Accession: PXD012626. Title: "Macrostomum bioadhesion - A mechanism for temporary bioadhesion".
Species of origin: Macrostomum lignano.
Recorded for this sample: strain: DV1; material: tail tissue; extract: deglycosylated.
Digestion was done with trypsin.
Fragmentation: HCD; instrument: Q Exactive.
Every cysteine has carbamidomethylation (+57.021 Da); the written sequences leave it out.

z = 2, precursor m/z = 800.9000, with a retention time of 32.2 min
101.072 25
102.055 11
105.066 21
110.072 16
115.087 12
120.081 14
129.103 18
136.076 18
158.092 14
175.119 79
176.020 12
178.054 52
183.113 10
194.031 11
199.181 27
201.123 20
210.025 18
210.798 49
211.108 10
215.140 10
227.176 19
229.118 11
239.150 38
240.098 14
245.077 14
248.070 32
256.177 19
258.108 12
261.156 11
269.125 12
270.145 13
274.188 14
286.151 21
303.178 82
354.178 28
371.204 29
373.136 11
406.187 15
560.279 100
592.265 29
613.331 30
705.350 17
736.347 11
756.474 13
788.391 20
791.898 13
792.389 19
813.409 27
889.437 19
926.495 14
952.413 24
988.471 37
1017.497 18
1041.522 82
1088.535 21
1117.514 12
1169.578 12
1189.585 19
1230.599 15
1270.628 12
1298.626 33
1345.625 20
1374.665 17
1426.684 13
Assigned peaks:
175.12  y(1)+
303.18  y(2)+
560.28  y(4)+
788.39  y(6)+
988.47  y(8)+
1117.51  y(9)+
1230.60  y(10)+
1345.63  y(11)+
256.18  b(2)+
371.20  b(3)+
613.33  b(5)+
813.41  b(7)+
926.50  b(8)+
1041.52  b(9)+
1169.58  b(10)+
1298.63  b(11)+
1426.68  b(12)+
158.09  y(1)-NH3+
286.15  y(2)-NH3+
239.15  b(2)-NH3+
354.18  b(3)-NH3+
1270.63  a(11)+
791.90  parent-H2O++
792.39  parent-NH3++
201.12  int(DL-CO)
229.12  int(DL)
240.10  int(QE-H2O)
258.11  int(QE)
373.14  int(DQE)
101.07  immonium Q
102.06  immonium E
Peptide candidates:
* VRDLEAELDQEQR (0.99)
Modified residues: none
Elemental formula: C65H109N21O26
Precursor mass error: +0.1 ppm
Explained intensity: 58%
Bond coverage: 10 of 12
Precursor neutral mass: 1599.785 Da
Residues the ladder does not order: V1-R2, A6-E7
Further peaks fit a co-eluting peptide: ILGQTAQANLEETGR [z=2] - b(2)+ 227.18, y(8)+ 889.44, y(9)+ 1017.50, y(10)+ 1088.54, y(11)+ 1189.59, y(13)+ 1374.67